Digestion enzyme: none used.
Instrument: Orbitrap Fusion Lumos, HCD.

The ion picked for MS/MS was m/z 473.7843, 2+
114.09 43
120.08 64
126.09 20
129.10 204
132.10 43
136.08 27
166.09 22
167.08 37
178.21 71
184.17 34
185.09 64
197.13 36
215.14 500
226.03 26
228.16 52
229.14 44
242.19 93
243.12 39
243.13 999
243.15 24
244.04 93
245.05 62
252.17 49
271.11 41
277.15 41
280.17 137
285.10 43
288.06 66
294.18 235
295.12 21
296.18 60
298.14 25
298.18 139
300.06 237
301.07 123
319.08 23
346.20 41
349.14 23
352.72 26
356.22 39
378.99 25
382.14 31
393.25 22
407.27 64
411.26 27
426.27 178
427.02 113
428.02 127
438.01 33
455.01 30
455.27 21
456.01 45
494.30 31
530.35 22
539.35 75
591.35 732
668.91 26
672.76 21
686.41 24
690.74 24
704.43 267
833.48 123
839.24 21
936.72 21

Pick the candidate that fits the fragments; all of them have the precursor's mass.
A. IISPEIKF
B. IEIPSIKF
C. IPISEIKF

IEIPSIKF, candidate B. Matching b and y ions: 5 for A, 11 for B and 5 for C.

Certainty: 99%
Annotated peaks: 120.08 = immonium F | 166.09 = y1 | 167.08 = int(PS-H2O) | 185.09 = int(PS) | 215.14 = a2 | 242.19 = int(IK) | 243.13 = b2 | 277.15 = y2-NH3 | 280.17 = int(IPS-H2O) | 294.18 = y2 | 296.18 = y5(2+) | 298.18 = int(IPS) | 352.72 = y6(2+) | 356.22 = b3 | 407.27 = y3 | 411.26 = int(IPSI) | 426.27 = int(PSIK) | 494.30 = y4 | 591.35 = y5 | 704.43 = y6 | 833.48 = y7